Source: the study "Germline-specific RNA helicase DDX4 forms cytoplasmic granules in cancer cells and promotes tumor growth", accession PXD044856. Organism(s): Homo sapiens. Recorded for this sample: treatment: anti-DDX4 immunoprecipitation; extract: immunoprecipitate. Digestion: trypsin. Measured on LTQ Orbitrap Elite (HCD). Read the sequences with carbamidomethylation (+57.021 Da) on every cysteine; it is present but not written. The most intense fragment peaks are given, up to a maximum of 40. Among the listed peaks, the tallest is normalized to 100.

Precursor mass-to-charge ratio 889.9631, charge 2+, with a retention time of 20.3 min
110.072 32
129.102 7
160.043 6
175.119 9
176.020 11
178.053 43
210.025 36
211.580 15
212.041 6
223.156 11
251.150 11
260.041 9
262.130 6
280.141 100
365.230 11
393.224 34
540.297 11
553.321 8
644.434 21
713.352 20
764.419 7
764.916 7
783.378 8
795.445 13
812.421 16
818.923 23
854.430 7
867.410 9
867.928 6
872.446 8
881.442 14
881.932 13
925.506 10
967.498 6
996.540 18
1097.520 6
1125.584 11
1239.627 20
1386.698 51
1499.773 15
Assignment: AAHIFNEALVCHQIR (confidence 0.99)
Mods: only the fixed ones
Chemical formula: C78H123N25O21S
Calculated mass: 1777.9046 Da
Cleavages seen: 11 of 14
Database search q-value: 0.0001
Neutral mass: 1777.912 Da
Order taken from the database: H12-I14
What each peak is:
110.072 32 immonium H
129.102 7 unassigned
160.043 6 unassigned
175.119 9 y1
176.020 11 unassigned
178.053 43 unassigned
210.025 36 unassigned
211.580 15 unassigned
212.041 6 unassigned
223.156 11 int(HI-CO)
251.150 11 int(HI)
260.041 9 unassigned
262.130 6 b3-H2O
280.141 100 b3
365.230 11 a4
393.224 34 b4
540.297 11 b5
553.321 8 y4
644.434 21 unassigned
713.352 20 y5
764.419 7 unassigned
764.916 7 unassigned
783.378 8 b7
795.445 13 unassigned
812.421 16 y6
818.923 23 y13^2
854.430 7 unassigned
867.410 9 unassigned
867.928 6 unassigned
872.446 8 unassigned
881.442 14 precursor-NH3^2
881.932 13 unassigned
925.506 10 y7
967.498 6 b9
996.540 18 y8
1097.520 6 unassigned
1125.584 11 y9
1239.627 20 y10
1386.698 51 y11
1499.773 15 y12